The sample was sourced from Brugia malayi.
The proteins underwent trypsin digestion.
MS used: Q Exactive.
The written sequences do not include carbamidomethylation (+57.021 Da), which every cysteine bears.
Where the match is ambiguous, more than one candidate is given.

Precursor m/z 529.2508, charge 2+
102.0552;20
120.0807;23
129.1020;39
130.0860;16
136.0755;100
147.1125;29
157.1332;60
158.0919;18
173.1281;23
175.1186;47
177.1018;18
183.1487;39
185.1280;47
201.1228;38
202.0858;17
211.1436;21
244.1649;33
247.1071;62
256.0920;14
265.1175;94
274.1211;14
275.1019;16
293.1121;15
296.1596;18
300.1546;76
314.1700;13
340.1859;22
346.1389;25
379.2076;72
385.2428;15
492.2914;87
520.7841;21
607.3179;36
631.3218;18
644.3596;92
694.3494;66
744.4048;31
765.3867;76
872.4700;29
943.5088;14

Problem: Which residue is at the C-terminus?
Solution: Arginine (R).

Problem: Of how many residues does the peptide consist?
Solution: 9 residues long.

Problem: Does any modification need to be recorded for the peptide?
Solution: Modifications to report: none.

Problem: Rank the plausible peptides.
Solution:
1. EYASDIGFR 99%

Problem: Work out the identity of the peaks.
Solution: y1 = 175.1186; y3 = 379.2076; y4 = 492.2914; y5 = 607.3179; y6 = 694.3494; y7 = 765.3867; b2 = 293.1121; y1-17 = 158.0919; b2-18 = 275.1019; b3-18 = 346.1389; a1 = 102.0552; a2 = 265.1175; imm F = 120.0807; imm Y = 136.0755
Probable co-eluting peptide: LADIPIEASK/2 at m/z 528.80, with y1 = 147.1125; b2 = 185.1280; b3 = 300.1546; y6 = 644.3596; y8 = 872.4700; y9 = 943.5088